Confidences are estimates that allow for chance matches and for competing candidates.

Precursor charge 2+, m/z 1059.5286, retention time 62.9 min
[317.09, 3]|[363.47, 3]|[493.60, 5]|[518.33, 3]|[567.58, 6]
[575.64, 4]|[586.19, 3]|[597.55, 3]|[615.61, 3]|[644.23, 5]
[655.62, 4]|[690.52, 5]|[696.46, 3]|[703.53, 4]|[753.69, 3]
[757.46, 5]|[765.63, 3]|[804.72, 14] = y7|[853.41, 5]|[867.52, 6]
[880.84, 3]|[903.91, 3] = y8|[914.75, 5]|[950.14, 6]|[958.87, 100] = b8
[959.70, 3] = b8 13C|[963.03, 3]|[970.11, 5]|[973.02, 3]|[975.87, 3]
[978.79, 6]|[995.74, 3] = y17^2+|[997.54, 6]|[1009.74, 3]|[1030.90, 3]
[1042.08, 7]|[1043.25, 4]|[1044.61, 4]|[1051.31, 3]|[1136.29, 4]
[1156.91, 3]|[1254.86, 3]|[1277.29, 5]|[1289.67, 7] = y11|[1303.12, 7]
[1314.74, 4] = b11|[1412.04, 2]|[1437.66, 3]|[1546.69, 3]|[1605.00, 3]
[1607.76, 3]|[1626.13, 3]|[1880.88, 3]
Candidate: KNTELNEEQEVISNLETK
How sure: 0.85
Not ruled out: none of these 0.15
Elemental formula: C88H148N24O36
Mass error: -2.9 ppm
Intensity explained: 42%
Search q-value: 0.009
Protein: DNA polymerase theta (POLQ, O75417)
Residues: 1671-1688
Taxon: Homo sapiens
Precursor neutral mass: 2117.043 Da
Residues whose order the peaks leave open: N2-E7, Q9-E10, I12-K18

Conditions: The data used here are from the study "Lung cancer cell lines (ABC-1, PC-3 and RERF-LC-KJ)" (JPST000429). Origin (species): Homo sapiens. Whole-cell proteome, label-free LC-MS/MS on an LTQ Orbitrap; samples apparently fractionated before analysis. Sample details: strain: PC-3; material: cells; health: lung adenocarcinoma. The protein sample was treated with trypsin for digestion. Data were collected with CID fragmentation on LTQ Orbitrap. Fragment masses are of low resolution, good to about 0.5 m/z.